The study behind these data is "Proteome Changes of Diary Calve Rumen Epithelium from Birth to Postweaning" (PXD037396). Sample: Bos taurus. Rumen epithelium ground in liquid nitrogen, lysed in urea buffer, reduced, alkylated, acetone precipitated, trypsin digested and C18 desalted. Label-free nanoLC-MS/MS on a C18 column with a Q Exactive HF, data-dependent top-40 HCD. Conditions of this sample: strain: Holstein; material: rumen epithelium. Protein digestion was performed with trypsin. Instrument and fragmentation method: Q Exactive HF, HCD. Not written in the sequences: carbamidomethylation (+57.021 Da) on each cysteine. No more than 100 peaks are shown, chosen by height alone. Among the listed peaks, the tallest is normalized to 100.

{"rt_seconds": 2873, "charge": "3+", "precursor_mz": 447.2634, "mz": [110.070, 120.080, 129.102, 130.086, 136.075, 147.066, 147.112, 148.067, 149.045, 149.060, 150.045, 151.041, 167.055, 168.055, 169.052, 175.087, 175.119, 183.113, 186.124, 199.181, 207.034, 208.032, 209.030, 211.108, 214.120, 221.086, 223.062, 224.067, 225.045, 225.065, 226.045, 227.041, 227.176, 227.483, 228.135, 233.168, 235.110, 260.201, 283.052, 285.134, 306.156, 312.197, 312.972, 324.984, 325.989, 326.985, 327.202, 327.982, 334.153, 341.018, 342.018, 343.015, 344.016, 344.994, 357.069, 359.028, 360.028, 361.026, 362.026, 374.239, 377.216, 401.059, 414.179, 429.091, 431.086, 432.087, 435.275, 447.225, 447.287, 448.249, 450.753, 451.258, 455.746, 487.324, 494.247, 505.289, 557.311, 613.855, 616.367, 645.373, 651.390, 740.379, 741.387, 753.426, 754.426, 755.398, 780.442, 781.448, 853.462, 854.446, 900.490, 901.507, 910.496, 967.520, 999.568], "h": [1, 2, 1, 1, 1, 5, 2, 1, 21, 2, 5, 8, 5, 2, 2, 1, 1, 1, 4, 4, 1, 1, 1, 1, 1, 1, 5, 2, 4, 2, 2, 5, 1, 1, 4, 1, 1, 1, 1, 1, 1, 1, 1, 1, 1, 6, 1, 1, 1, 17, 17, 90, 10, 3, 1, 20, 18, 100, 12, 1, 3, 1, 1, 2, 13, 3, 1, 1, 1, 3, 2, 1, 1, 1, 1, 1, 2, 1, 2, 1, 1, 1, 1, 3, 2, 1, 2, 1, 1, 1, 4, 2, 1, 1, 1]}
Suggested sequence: ILNVFHELNLK 0.90
Elemental formula: C63H102N16O16
Monoisotopic mass: 1338.7660 Da
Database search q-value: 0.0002
Peak identities: 147.112 is y_1, 260.201 is y_2, 374.239 is y_3, 487.324 is y_4, 616.367 is y_5, 753.426 is y_6, 377.216 is y_6^2, 900.490 is y_7, 450.753 is y_7^2, 999.568 is y_8, 557.311 is y_9^2, 613.855 is y_10^2, 227.176 is b_2, 853.462 is b_7, 129.102 is y_1-H2O, 130.086 is y_1-NH3, 199.181 is a_2, 110.070 is imm. H, 120.080 is imm. F, 451.258 is y_7^2 isotope, 754.426 is y_6 isotope